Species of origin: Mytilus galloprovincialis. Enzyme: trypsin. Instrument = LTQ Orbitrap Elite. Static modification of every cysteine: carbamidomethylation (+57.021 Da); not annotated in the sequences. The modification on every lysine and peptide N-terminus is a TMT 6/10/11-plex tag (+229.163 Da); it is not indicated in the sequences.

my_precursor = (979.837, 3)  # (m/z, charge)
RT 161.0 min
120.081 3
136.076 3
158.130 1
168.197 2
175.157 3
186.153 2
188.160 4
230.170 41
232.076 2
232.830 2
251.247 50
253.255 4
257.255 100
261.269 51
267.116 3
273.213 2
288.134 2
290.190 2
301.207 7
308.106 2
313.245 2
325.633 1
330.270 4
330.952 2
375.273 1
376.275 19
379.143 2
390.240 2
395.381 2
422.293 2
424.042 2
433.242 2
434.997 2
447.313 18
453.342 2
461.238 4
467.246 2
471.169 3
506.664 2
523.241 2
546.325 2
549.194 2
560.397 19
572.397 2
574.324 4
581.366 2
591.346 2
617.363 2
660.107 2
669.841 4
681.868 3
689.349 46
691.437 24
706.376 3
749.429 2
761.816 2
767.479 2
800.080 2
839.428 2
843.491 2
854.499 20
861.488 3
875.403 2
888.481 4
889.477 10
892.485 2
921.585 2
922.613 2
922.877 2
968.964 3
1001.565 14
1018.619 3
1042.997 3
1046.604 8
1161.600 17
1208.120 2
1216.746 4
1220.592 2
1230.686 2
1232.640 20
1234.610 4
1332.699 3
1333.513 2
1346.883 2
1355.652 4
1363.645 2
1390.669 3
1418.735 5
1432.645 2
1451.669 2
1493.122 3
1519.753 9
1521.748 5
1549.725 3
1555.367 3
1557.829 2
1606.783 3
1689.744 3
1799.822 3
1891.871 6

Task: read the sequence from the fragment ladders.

The uncharged mass of the precursor at m/z 979.837 (3+) is 2936.489 Da.

From a start of water plus a proton (19.018), the y ions read from the C-terminal end:
y1 376.275: +357.257 = K(+229.16)
y2 447.313: +71.038 = A
y3 560.397: +113.084 = L/I
y4 691.437: +131.040 = M
y5 854.499: +163.062 = Y
y6 1001.565: +147.066 = F
y7 1161.600: +160.035 = C(+57.02)
y8 1232.640: +71.040 = A
y(n) 1418.735: +186.095 = possibly W, or S + V
Delta mass, final y ion to intact peptide (MH+): 1518.76 = an unassigned stretch

From a start of one proton (1.007), the b ions read from the N-terminal end:
b1 301.207: +300.200 = A with the terminal +229.16
b2 461.238: +160.031 = C(+57.02)
b3 574.324: +113.086 = L/I
b4 689.349: +115.025 = D
b5 1046.604: +357.255 = K(+229.16)
b7 1230.686: +184.082 = possibly P + S
b9 1519.753: +289.067 = possibly C(+57.02) + E
b10 1606.783: +87.030 = S

Between the cleavages of b 1606.783 and y 1232.640, by the precursor mass: 99.08 = V

Putting the steps together: ACLDK{184.082}{289.067}SVACFYMLAK. This is not a full sequence. Leu and Ile weigh the same, so both are written L.

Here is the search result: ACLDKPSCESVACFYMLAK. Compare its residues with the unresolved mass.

PS weighs 184.085, for the gap of 184.082.
C[Carbamidomethyl]E weighs 289.073, for the gap of 289.067.
Calculated mass 2936.488 Da; observed 2936.489 Da.

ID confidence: almost certain, 99%
Explained peaks: 120.081: immonium F | 136.076: immonium Y | 230.170: whole tag | 273.213: a1+ | 301.207: b1+ | 376.275: y1+ | 379.143: int(ACF) | 433.242: a2+ | 447.313: y2+ | 461.238: b2+ | 471.169: int(CFY) | 546.325: a3+ | 560.397: y3+ | 574.324: b3+ | 689.349: b4+ | 691.437: y4+ | 854.499: y5+ | 968.964: b13++ | 1001.565: y6+ | 1046.604: b5+ | 1161.600: y7+ | 1230.686: b7+ | 1232.640: y8+ | 1418.735: y10+ | 1519.753: b9+ | 1606.783: b10+ | 1891.871: y14+